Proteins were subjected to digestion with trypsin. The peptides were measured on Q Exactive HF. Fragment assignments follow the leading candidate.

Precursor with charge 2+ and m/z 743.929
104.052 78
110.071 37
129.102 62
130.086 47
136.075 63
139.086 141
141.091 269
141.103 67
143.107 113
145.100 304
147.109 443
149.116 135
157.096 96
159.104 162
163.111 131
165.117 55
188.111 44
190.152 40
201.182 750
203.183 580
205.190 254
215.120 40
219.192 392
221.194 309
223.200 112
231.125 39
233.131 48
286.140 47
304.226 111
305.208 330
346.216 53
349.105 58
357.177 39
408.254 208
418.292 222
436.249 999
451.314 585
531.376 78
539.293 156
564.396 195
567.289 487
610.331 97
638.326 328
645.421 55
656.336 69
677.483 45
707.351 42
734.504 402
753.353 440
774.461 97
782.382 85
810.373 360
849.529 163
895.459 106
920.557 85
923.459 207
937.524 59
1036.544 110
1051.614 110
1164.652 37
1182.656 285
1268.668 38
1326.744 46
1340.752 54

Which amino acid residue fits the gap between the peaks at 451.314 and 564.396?
The gap equals 113.082 and corresponds to leucine or isoleucine (L/I), which has a residue mass of 113.084.

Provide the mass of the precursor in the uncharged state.
1485.843 Da; that is (m/z − 1.00728) times 2.

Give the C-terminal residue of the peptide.
Lysine, K.

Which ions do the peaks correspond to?
451.314,y1+ +K[iTRAQ8plex]
564.396,y2+ +L
677.483,y3+ +I
734.504,y4+ +G
849.529,y5+ +N[Deamidated]
920.557,y6+ +A
1051.614,y7+ +M
436.249,b1+ +[iTRAQ8plex]-M
567.289,b2+ +M
638.326,b3+ +A
753.353,b4+ +N[Deamidated]
810.373,b5+ +G
923.459,b6+ +I
1036.544,b7+ +L
408.254,a1+
539.293,a2+
610.331,a3+
782.382,a5+
895.459,a6+
286.140,N[Deamidated]GI internal
357.177,AN[Deamidated]GI internal
104.052,immonium M
305.208,intact tag

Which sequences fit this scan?
* [iTRAQ8plex]-MMAN[Deamidated]GILK[iTRAQ8plex] (99%)

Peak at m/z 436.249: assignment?
The peak at m/z 436.249 is b1+: the first residue (M), charge 1+.

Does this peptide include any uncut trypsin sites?
None were missed.

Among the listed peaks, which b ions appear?
b1, b2, b3, b4, b5, b6 and b7.

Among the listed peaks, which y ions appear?
y1, y2, y3, y4, y5, y6 and y7.